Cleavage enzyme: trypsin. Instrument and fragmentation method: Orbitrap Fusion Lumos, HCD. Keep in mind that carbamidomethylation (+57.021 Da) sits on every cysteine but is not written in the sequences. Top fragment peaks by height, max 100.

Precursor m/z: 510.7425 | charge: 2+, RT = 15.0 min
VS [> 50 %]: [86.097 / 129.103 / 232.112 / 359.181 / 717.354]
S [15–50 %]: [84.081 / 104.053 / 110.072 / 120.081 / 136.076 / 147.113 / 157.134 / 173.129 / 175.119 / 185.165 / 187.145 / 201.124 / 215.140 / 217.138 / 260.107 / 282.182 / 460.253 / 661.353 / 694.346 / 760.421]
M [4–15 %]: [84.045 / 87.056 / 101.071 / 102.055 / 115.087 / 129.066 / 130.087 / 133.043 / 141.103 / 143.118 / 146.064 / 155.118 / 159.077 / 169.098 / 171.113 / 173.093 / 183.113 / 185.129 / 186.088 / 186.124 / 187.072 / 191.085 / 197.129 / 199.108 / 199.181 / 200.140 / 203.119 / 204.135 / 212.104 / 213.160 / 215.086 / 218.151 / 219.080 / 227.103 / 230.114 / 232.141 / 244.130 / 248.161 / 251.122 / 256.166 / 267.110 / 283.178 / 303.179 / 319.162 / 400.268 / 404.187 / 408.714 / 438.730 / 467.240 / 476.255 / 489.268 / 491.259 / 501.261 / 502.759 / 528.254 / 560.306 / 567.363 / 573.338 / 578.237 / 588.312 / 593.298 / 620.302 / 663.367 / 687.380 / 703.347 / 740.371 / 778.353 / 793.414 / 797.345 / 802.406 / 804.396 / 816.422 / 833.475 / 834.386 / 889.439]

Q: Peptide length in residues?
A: It contains 9 residues.

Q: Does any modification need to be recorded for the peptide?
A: No modification to report.

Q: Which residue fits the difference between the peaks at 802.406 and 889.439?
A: They sit 87.033 apart, and that matches serine (S) (residue mass 87.032).

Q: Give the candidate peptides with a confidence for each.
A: MSDNIGVER
Match probability: 0.99
Other candidates: -

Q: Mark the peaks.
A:
  86.097 imm. L/I
  104.053 imm. M
  460.253 y4
  175.119 y1
  84.045 imm. E-H2O
  889.439 y8
  102.055 imm. E
  802.406 y7
  191.085 a2
  687.380 y6
  219.080 b2
  87.056 imm. N
  573.338 y5

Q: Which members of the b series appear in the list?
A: b2.